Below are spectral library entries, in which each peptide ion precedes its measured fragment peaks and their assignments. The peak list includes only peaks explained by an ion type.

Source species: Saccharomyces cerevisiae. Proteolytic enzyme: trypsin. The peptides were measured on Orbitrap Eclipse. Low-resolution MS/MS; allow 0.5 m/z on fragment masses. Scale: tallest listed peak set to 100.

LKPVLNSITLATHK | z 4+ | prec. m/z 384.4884
129.06;12 "y1-H2O"
147.05;6 "y1"
242.24;14 "b2"
262.16;55 "y7+++"
276.21;25 "b5++"
335.81;21 "y6++"
432.24;28 "y12+++"
435.71;29 "y8++"
483.82;34 "b9++ or y9-H2O++"
492.81;100 "y9++"
551.26;13 "b5 or y5-H2O"
569.24;7 "y5"
670.43;9 "y6"
Conf.: firm